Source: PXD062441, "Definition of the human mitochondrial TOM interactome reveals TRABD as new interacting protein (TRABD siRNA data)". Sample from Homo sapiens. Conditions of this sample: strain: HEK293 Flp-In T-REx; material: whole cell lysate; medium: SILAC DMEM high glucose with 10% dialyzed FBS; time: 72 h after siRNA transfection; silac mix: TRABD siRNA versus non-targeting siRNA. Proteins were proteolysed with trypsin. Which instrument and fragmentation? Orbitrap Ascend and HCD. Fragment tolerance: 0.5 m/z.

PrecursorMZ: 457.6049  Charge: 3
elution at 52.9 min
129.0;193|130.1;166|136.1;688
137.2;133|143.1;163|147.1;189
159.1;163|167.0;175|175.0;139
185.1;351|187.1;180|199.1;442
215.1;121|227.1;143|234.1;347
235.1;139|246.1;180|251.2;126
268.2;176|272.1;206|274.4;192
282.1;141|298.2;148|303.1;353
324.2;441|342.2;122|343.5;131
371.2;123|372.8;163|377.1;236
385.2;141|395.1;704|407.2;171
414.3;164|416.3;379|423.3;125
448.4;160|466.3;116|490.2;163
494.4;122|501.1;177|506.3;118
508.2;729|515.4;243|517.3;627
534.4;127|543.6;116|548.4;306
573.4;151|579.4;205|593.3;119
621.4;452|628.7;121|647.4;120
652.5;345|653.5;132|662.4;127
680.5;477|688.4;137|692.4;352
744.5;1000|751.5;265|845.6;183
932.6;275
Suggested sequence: LLDPSTPVHILR[+10.0083], 99%
Calculated mass: 1369.7957 Da | Intensity explained: 32% | Cleavages seen: 9 of 11 | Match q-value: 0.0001 | Protein's organism: Homo sapiens | Neutral mass: 1369.793 Da | Stretches of unproven order: H9-I10
Marked peaks: y1-H2O at 167.0; y1 at 185.1; a2 at 199.1; b2 at 227.1; y2 at 298.2; b3-H2O or y5++ at 324.2; b3 at 342.2; y6++ at 372.8; y7++ at 423.3; b5-H2O at 508.2; y9++ at 515.4; y4 at 548.4; y5 at 647.4; y6 at 744.5; y7 at 845.6; y8 at 932.6